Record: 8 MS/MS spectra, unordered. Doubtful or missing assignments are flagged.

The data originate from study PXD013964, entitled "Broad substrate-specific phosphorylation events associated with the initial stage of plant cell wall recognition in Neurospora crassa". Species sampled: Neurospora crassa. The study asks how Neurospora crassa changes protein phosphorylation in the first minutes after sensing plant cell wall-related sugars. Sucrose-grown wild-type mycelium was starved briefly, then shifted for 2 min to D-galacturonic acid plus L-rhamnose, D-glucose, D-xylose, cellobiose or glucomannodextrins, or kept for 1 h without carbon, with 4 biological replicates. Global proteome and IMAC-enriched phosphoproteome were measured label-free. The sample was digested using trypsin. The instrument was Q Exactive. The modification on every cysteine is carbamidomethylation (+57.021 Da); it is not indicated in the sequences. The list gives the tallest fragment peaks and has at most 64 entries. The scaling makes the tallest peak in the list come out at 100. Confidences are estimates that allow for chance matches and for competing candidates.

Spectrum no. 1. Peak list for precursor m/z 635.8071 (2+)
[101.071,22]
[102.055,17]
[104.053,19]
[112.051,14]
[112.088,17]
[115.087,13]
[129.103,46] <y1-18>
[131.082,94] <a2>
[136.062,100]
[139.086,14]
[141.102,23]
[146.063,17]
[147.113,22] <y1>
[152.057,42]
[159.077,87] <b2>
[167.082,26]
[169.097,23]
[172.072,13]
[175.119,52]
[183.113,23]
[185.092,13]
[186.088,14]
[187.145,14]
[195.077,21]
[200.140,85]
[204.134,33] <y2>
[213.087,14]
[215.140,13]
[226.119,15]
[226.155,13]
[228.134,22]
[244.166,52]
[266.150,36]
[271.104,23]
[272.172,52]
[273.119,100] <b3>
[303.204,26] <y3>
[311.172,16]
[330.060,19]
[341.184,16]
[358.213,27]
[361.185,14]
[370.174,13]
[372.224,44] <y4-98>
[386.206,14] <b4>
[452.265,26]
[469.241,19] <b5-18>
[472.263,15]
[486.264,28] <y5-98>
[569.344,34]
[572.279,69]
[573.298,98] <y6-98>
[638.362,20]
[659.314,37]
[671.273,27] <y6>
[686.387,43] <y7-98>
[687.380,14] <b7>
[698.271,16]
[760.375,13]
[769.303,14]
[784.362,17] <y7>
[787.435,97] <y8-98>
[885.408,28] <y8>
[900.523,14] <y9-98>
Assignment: SANITISNS[Phospho]VGK
Conf.: 95%
Other candidates: none found
Backbone bonds with an ion: 9 of 11
Order not fixed by the main ion series: S1-A2, N8-S9

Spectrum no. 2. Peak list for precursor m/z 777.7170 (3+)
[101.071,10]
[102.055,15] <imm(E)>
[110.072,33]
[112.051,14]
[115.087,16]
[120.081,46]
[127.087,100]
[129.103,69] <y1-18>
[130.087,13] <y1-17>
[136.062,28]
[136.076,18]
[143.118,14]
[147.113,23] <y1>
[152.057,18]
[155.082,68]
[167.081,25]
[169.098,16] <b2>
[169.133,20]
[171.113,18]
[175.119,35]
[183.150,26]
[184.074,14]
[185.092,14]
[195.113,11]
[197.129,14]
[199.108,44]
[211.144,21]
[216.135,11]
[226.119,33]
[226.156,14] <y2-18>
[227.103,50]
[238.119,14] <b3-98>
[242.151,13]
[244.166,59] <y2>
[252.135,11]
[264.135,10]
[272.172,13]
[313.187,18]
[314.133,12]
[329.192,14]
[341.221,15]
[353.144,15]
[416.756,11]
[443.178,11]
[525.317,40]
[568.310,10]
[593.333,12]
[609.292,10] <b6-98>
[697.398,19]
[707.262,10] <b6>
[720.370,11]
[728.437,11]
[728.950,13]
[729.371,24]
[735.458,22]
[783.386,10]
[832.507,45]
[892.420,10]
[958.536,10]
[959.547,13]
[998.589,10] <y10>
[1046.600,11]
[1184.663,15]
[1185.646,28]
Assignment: APS[Phospho]ELEAETVPESEVVAAVVPK
Conf.: 80%
Other candidates: APSELEAET[Phospho]VPESEVVAAVVPK (confidence 10%)

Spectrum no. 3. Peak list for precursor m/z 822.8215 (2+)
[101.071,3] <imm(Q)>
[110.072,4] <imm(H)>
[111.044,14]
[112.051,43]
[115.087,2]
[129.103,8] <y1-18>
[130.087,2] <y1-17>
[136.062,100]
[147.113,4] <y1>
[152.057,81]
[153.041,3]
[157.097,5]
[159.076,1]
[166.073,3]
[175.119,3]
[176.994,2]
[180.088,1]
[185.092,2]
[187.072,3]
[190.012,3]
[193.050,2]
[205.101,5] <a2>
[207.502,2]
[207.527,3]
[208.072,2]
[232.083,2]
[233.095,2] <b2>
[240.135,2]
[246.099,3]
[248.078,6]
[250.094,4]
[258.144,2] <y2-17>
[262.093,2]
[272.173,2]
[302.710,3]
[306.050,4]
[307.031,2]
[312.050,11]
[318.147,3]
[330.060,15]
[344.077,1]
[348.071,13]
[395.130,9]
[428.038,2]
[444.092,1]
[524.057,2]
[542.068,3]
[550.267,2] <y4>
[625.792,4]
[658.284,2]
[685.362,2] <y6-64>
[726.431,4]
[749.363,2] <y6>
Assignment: TMTDT[Phospho]EHAQM[Oxidation]QQK
Conf.: 40%
Other candidates: TMT[Phospho]DTEHAQM[Oxidation]QQK (confidence 40%); T[Phospho]MTDTEHAQM[Oxidation]QQK (confidence 10%)

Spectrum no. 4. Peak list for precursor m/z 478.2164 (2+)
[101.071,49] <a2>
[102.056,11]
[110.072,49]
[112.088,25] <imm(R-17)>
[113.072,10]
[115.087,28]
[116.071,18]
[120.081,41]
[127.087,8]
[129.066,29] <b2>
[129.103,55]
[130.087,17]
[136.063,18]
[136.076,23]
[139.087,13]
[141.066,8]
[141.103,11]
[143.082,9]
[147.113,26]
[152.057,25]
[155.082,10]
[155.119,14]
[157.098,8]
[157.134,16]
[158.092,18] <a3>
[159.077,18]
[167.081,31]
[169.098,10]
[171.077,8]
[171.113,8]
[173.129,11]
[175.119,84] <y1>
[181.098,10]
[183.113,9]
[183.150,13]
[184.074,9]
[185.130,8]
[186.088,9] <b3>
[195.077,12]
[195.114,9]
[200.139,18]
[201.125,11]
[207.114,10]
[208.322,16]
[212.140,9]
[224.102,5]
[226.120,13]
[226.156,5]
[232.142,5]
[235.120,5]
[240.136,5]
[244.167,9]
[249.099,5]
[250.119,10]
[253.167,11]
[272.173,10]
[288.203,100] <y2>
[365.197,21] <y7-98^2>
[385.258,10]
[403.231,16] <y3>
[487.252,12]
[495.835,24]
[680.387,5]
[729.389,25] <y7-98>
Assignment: GAGS[Phospho]SLDIR
Conf.: 75%
Other candidates: GAGSS[Phospho]LDIR (confidence 25%)

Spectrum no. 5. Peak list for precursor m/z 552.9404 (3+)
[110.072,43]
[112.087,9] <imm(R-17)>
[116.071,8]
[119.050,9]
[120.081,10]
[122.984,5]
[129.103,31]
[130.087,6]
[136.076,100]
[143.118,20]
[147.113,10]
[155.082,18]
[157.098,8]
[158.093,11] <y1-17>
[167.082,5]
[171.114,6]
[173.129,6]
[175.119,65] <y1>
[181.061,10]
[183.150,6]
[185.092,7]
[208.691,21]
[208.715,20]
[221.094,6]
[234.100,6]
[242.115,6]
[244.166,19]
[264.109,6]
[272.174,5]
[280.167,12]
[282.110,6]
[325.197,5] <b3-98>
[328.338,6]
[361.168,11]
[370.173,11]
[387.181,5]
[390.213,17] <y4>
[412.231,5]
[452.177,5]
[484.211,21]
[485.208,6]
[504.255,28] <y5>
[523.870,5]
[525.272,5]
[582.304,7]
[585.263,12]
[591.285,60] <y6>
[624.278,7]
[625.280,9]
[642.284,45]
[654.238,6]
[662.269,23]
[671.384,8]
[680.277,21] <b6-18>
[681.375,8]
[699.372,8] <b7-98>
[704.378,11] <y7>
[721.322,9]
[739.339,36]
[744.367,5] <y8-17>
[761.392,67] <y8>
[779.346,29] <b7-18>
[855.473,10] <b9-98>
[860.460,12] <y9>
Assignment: RS[Phospho]VTSSVVGLSNGSAR
Conf.: 50%
Other candidates: RSVT[Phospho]SSVVGLSNGSAR (confidence 30%); RSVTS[Phospho]SVVGLSNGSAR (confidence 15%)

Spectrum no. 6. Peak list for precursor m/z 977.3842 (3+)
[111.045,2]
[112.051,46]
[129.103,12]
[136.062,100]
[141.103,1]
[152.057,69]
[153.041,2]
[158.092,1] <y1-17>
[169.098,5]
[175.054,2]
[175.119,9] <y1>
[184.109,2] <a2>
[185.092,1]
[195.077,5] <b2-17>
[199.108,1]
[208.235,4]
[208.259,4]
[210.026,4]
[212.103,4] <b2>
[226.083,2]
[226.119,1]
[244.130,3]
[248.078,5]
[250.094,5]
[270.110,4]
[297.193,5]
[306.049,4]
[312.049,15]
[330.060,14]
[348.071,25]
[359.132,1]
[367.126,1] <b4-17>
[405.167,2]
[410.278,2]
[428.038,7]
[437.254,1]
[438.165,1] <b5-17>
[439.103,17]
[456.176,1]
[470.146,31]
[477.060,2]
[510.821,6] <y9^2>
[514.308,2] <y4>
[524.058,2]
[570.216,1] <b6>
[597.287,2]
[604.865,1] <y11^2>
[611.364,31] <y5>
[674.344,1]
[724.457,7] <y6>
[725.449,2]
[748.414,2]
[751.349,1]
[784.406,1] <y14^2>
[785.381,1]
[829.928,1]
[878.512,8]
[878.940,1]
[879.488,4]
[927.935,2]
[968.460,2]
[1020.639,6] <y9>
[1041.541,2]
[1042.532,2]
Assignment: NPGDADNDS[Phospho]DS[Phospho]DDEDSTPAKLPPNKR
Conf.: 75%
Other candidates: none found

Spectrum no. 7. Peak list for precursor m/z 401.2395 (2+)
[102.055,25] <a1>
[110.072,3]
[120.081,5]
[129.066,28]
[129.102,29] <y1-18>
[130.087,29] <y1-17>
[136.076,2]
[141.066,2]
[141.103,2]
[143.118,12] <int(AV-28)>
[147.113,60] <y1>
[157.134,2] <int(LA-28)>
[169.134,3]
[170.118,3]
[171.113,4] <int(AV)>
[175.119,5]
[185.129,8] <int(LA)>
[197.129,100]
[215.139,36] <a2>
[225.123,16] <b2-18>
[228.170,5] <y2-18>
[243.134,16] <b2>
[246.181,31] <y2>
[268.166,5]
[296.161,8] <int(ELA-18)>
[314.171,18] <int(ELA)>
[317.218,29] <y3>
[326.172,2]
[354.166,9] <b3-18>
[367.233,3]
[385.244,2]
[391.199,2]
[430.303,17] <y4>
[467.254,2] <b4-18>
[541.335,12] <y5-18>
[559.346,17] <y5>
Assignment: EIELAVK
Conf.: 99%
Other candidates: none found
Backbone bonds with an ion: 5 of 6
Order not fixed by the main ion series: E1-I2

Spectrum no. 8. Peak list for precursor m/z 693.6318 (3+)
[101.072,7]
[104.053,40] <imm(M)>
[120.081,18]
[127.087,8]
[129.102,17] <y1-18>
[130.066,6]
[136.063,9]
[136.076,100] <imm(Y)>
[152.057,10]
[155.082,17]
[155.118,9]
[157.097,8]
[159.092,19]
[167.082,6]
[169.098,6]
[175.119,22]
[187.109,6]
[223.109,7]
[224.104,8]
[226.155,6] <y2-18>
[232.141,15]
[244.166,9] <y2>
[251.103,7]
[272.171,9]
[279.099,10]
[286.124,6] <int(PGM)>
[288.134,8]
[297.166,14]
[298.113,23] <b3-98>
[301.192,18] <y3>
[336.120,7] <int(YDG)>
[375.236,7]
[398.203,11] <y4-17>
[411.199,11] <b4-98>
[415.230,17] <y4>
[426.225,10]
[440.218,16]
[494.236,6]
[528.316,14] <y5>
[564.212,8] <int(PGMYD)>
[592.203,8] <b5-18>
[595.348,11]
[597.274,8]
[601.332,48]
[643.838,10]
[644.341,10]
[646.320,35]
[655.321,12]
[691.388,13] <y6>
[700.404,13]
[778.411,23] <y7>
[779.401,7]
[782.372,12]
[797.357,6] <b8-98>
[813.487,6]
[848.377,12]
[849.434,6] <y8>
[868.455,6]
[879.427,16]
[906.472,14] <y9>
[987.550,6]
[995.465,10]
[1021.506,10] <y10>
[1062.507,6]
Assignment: NNS[Phospho]ITPGMYDGASYLNGPK
Conf.: 50%
Other candidates: NNSIT[Phospho]PGMYDGASYLNGPK (confidence 45%)